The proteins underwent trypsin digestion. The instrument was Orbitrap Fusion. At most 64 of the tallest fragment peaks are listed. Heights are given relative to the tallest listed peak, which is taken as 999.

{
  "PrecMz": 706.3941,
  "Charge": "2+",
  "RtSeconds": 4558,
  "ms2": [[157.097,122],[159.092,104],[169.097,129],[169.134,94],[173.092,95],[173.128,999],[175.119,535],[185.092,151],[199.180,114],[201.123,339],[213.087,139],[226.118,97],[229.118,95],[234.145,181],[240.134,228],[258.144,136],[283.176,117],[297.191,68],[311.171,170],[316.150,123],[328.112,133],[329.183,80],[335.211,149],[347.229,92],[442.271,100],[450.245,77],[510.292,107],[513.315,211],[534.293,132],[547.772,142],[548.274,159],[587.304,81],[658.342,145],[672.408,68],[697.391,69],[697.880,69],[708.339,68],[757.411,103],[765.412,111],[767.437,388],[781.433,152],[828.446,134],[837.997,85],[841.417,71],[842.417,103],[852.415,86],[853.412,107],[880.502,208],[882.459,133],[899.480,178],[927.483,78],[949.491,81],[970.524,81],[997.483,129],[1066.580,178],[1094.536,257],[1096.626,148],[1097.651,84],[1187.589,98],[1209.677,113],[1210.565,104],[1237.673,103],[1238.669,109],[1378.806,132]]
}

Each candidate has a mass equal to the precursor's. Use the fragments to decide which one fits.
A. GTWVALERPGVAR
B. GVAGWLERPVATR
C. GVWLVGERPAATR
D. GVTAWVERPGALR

D, that is, GVTAWVERPGALR. b and y ions matched: 3 for A, 3 for B, 3 for C and 9 for D.

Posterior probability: 0.99
Fragment assignments:
ion	m/z
y1	175.12
y5	513.32
y6++	335.21
b2	157.10
b3	258.14
b4	329.18
b8	899.48
b8++	450.25
b12	1237.67
y7-NH3	781.43
y8-NH3	880.50
y9-NH3	1066.58
y11-NH3	1238.67
b3-H2O	240.13
b4-H2O	311.17
b8-NH3	882.46
a12	1209.68
parent-H2O++	697.39
parent-NH3++	697.88
internal PGA	226.12
W immonium	159.09
Probable co-eluting peptide: SIDPDDGSLYLSK, 2+, precursor 705.35. Ions: b2 201.12, y2 234.15, b3 316.15, y3 347.23, y4 510.29, y9 997.48, y10 1094.54